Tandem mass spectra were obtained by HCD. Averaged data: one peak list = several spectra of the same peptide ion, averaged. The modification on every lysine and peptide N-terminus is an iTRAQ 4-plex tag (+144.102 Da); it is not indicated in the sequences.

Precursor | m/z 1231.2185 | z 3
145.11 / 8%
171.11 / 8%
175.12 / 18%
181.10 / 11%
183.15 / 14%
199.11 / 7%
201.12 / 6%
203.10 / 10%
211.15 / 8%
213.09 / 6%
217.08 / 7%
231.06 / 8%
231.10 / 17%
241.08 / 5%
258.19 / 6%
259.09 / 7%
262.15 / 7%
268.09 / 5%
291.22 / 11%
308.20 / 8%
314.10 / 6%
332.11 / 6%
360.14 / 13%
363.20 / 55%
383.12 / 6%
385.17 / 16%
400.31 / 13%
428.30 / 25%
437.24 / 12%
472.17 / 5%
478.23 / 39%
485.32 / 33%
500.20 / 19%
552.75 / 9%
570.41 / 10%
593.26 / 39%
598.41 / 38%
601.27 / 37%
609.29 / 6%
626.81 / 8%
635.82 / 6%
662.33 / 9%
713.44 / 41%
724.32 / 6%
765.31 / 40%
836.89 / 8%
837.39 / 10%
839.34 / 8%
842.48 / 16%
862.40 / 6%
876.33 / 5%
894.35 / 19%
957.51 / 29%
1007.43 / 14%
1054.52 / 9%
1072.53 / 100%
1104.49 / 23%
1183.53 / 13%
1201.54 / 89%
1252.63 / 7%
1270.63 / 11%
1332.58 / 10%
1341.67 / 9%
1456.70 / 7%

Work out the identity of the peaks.
- 175.12: y1 +R
- 262.15: y2 +S
- 363.20: y3 +T
- 478.23: y4 +D
- 593.26: y5 +D
- 765.31: y7 +GD
- 894.35: y8 +E
- 1007.43: y9 +L
- 1104.49: y10 +P
- 552.75: y10++
- 1201.54: y11 +P
- 601.27: y11++
- 1332.58: y12 +M
- 258.19: b1 +L
- 428.30: b3 +GL
- 485.32: b4 +G
- 598.41: b5 +I
- 713.44: b6 +D
- 842.48: b7 +E
- 957.51: b8 +D
- 1072.53: b9 +D
- 1270.63: b11 +PT
- 1341.67: b12 +A
- 1456.70: b13 +D
- 876.33: y8-H2O
- 1183.53: y11-H2O
- 1054.52: b9-H2O
- 1252.63: b11-H2O
- 400.31: a3
- 570.41: a5
- 171.11: internal-GL
- 181.10: internal-PT-H2O
- 183.15: internal-PL-CO
- 199.11: internal-PT
- 201.12: internal-VT
- 203.10: internal-TE-CO
- 211.15: internal-PL
- 213.09: internal-DP
- 217.08: internal-DT
- 231.06: internal-DD
- 231.10: internal-TE
- 241.08: internal-EE-H2O
- 259.09: internal-EE
- 308.20: internal-PPL
- 314.10: internal-DDT-H2O
- 332.11: internal-DDT
- 360.14: internal-TEE
- 385.17: internal-DPTA
- 437.24: internal-PPLE
- 500.20: internal-PTADD
- 609.29: internal-PPLEGD
- 145.11: cleaved tag

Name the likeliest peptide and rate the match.
1) LGLGIDEDDPTADDTSAAVTEEMPPLEGDDDTSR	99%

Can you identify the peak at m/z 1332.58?
m/z 1332.58 represents y12, namely the last 12 residues (MPPLEGDDDTSR), charge 1+.